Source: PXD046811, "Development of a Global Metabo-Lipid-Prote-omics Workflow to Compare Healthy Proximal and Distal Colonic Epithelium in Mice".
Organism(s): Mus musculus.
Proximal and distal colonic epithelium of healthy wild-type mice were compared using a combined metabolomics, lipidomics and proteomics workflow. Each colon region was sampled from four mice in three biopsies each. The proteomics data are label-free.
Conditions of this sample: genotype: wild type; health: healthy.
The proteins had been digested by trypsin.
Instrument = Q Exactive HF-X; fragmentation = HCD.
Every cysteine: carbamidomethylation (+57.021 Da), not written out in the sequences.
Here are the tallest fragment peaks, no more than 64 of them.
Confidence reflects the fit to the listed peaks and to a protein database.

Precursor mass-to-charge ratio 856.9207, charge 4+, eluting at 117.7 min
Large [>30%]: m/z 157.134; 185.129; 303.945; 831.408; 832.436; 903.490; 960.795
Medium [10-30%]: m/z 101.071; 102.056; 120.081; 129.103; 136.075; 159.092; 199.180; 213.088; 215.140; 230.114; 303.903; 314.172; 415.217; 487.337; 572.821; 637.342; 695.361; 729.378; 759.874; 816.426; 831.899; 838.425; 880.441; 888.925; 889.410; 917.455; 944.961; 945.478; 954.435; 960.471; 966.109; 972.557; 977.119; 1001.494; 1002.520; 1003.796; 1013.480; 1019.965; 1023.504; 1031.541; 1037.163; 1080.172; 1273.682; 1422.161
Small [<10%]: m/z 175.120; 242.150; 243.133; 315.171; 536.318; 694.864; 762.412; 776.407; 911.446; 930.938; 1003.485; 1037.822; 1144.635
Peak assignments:
y15++: 831.41
y16++: 888.93
y17++: 954.44
y18++: 1019.97
y28+++: 1037.16
b4: 415.22
b7: 762.41
b9: 972.56
b10++: 536.32
b12: 1273.68
b12++: 637.34
y1-H2O: 129.10
Imm-Q: 101.07
Imm-E: 102.06
Imm-F: 120.08
Match: DVTVHPLPLVSDIMMDPLEASGLCTSSHQFK, probable
Modifications: only the fixed ones
Elemental formula: C149H238N38O48S3
Calculated monoisotopic mass: 3423.6513 Da
Error: +0.7 ppm
Bond coverage: 10 of 30
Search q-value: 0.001
Taxon: Mus musculus
Probably co-isolated: ALETQMEEMKTQLEELEDELQATEDAKLR (4+, m/z 856.17): y1 175.12, b2 185.13, b3 314.17, y4 487.34, y8 903.49, y10 1144.64